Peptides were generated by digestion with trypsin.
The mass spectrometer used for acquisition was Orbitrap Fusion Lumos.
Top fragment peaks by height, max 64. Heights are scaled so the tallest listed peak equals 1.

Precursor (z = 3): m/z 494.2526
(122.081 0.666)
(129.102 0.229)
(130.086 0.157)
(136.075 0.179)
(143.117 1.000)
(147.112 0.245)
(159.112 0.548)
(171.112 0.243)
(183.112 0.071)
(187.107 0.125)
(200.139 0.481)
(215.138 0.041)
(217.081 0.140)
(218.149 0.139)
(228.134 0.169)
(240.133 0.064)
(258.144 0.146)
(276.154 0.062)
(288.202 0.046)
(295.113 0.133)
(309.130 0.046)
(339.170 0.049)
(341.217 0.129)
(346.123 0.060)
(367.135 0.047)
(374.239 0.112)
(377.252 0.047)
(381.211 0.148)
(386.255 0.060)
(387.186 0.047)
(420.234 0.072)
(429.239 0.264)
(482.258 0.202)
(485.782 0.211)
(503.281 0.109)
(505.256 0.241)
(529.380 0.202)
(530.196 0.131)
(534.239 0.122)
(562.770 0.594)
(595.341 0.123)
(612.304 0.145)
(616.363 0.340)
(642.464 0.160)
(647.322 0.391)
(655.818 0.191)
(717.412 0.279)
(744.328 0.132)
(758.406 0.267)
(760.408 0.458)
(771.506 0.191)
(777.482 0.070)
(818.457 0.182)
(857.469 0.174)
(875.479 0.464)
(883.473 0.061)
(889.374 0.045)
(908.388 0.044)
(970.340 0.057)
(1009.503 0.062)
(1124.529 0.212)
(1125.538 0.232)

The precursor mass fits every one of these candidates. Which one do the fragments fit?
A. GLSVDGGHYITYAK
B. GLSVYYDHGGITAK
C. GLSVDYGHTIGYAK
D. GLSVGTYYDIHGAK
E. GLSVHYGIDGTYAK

A fits best. How many b and y ions does each candidate match? 14 for A, 8 for B, 11 for C, 8 for D and 10 for E.

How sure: very high, 99%
Fragment ions:
- 129.102: y1-H2O
- 130.086: y1-NH3
- 136.075: Y immonium
- 143.117: a2
- 147.112: y1
- 171.112: b2
- 200.139: y2-H2O
- 218.149: y2
- 240.133: b3-H2O
- 258.144: b3
- 367.135: internal DGGH
- 381.211: y3
- 482.258: y4
- 505.256: y9++
- 562.770: y10++
- 595.341: y5
- 612.304: y11++
- 655.818: y12++
- 758.406: y6
- 1009.503: y9
- 1124.529: y10
- 1125.538: y10 M+1